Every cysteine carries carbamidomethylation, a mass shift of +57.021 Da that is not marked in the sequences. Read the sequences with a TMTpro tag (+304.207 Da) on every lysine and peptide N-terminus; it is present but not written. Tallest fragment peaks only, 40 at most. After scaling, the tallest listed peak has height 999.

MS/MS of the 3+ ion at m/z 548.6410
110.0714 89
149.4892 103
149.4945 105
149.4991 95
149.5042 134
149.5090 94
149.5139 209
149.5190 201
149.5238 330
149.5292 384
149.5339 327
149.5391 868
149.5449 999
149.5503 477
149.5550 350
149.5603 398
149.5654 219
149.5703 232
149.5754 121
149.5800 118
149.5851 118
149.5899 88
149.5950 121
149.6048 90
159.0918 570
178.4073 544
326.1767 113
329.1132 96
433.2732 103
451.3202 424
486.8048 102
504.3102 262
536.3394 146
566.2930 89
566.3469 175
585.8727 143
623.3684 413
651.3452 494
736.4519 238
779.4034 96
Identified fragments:
159.0918  imm W
651.3452  b3
451.3202  y1
623.3684  y3
504.3102  b2
736.4519  y4
566.3469  y2
433.2732  b1
Peptide call: QAM(+15.99)WALGDK (confidence 99%)
Mods: oxidation on M3
Theoretical neutral mass: 1642.8998 Da
Mass error: +0.8 ppm
Matched intensity: 26%
Specificity: one end was not made by the enzyme
Residues whose order the peaks leave open: W4-A5

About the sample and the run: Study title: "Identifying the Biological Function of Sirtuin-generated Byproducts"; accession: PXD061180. Sample organism: Homo sapiens. Enzymatic digestion was performed using trypsin. Instrument: Orbitrap Fusion Lumos; fragmentation: HCD.